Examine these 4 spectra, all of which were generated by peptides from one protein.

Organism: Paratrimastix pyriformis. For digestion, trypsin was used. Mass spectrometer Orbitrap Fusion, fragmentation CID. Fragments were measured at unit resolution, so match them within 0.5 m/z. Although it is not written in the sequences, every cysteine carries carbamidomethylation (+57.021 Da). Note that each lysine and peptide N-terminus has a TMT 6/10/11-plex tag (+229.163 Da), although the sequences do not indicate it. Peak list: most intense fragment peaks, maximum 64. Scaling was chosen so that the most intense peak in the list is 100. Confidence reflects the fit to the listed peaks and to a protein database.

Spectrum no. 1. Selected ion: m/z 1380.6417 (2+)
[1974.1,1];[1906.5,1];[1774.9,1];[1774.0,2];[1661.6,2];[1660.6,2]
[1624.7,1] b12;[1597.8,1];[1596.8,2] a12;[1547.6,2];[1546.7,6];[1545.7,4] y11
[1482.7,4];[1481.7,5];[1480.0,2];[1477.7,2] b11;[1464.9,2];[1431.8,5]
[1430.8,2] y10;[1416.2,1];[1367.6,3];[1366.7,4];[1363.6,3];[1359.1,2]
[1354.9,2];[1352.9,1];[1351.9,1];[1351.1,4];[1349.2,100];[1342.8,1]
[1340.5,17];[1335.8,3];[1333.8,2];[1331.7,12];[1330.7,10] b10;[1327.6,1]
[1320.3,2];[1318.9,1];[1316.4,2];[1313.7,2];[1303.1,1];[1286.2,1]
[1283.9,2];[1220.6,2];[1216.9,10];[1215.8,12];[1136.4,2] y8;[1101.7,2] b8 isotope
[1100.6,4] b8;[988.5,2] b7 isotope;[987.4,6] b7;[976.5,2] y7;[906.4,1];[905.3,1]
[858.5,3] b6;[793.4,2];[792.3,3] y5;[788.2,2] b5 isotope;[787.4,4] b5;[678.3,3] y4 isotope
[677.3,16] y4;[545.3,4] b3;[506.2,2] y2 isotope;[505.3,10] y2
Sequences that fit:
* SVENQAELDDFM[Oxidation]CALDGDEK (prob. 0.99)

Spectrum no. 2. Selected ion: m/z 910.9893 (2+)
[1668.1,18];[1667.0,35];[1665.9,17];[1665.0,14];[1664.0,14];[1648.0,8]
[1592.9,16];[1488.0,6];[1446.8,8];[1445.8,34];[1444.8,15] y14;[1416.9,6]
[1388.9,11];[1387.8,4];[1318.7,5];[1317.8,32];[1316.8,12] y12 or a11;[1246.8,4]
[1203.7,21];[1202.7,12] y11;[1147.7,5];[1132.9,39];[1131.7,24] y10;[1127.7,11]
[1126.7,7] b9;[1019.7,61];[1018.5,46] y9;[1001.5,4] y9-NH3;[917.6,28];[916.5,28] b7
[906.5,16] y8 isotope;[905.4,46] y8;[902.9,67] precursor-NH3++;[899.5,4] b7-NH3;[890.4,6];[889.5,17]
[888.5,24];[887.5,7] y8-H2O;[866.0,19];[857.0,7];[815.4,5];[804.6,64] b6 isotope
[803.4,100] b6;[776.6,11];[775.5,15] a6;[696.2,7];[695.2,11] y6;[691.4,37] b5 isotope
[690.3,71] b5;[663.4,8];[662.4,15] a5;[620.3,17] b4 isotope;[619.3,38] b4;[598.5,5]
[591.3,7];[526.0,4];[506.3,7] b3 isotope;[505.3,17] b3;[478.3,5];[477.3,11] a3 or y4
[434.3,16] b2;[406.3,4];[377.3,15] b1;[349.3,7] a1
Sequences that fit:
* FGANAILPISMAACR (prob. 0.99)

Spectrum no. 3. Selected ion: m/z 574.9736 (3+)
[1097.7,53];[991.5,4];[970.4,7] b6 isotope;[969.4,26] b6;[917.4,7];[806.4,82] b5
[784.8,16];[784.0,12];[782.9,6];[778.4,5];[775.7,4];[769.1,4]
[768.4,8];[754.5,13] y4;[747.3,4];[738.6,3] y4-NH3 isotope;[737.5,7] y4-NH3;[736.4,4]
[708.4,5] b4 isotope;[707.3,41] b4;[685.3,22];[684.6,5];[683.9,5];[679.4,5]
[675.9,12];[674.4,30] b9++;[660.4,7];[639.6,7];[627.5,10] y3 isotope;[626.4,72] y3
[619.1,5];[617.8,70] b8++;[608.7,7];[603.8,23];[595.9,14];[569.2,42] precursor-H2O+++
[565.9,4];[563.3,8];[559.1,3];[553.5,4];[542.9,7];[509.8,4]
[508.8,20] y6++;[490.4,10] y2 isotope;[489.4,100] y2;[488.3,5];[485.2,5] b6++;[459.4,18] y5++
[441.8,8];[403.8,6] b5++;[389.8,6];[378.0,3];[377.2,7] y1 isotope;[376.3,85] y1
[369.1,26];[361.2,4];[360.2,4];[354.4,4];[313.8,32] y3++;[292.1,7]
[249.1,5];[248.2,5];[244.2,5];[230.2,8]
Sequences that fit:
* MGCEVYQHLK (prob. 0.99)

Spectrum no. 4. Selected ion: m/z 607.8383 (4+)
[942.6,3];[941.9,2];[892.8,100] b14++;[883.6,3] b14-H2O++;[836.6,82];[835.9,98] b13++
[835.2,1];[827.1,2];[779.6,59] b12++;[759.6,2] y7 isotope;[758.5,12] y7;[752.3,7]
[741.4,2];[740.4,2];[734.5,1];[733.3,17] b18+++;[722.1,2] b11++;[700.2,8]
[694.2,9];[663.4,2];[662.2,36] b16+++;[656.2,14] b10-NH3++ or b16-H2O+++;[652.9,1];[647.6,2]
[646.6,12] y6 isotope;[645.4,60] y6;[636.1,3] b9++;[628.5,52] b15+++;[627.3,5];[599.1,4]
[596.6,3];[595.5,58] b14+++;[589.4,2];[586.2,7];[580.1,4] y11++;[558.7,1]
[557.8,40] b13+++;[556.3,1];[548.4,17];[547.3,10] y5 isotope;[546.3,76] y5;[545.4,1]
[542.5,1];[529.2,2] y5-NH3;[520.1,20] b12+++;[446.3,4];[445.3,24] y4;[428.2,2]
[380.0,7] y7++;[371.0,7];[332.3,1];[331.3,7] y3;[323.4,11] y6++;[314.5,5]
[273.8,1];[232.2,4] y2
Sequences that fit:
* MIPHHVQVVGDDLLVTNVGR (prob. 0.99)

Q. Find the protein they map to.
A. phosphopyruvate hydratase (PAPYR_1396, A0SNX4).

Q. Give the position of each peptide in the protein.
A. SVENQAELDDFMCALDGDEK (82-101), FGANAILPISMAACR (105-119), MGCEVYQHLK (183-192), MIPHHVQVVGDDLLVTNVGR (312-331).

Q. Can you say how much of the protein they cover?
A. 65 of 440 amino acid residues (15%).